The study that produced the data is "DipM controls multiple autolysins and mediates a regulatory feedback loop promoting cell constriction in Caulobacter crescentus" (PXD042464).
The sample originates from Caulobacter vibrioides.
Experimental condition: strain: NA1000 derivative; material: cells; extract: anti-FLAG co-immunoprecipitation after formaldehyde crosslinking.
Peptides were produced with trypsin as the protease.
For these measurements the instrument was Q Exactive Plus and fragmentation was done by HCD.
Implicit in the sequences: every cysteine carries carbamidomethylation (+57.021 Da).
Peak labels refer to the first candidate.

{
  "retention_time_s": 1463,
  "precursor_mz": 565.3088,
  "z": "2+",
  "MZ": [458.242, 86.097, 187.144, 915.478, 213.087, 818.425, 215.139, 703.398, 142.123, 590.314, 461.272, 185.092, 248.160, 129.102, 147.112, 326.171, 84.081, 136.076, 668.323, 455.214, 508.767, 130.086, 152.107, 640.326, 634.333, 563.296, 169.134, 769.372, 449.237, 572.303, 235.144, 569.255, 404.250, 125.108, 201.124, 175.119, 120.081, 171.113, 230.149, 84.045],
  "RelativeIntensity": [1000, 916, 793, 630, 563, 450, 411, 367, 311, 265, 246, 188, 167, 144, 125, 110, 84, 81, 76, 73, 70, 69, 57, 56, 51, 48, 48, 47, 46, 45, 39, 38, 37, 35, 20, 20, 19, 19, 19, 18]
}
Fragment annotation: 147.11 y1 +K, 248.16 y2 +T, 404.25 y4 +GV, 461.27 y5 +G, 590.31 y6 +E, 703.40 y7 +I, 818.43 y8 +D, 915.48 y9 +P, 458.24 y9 2+, 508.77 y10 2+ +T, 215.14 b2 +IT, 129.10 y1-H2O, 130.09 y1-NH3, 230.15 y2-H2O, 572.30 y6-H2O, 449.24 y9-H2O 2+, 187.14 a2, 185.09 int. PD-CO, 201.12 int. VT, 213.09 int. PD, 326.17 int. PDI, 455.21 int. PDIE, 569.26 int. PDIEGG, 84.05 immonium E-H2O, 84.08 immonium K-NH3, 86.10 immonium L/I
Top hit: ITPDIEGGVTK, very strong, 99%
Theoretical neutral mass: 1128.6027 Da
Mass error: +0.3 ppm
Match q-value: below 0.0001
Protein's organism: Caulobacter vibrioides
Observed mass: 1128.603 Da
Stretches of unproven order: G8-V9